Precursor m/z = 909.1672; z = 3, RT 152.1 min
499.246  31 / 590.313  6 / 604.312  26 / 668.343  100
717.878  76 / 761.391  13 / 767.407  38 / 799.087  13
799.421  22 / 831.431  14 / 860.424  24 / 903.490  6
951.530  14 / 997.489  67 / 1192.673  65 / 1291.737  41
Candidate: FRDAVAAEHPLQVVGAINANHALLAK
Reliability: highly likely
Mods: none
Calculated mass: 2724.4824 Da
Mass error: -1.0 ppm
From protein: 2-methylisocitrate lyase (prpB, Q88KF6)
Neutral mass: 2724.480 Da
Peak identities: b9^2 499.246, b11^2 604.312, b12^2 668.343, b13^2 717.878, b14^2 767.407, b16^2 831.431, b8 860.424, precursor-17^3 903.490, y9 951.530, b9 997.489, y12 1192.673, y13 1291.737

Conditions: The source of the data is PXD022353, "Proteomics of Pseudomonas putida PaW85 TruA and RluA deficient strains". Sample organism: Pseudomonas putida KT2440. Recorded for this sample: strain: PaW85 (KT2440 isogenic); material: whole cells; genotype: rluA deletion; medium: M9 glucose + casamino acids; time: mid-log phase. The digesting enzyme was trypsin. MS used: LTQ Orbitrap XL.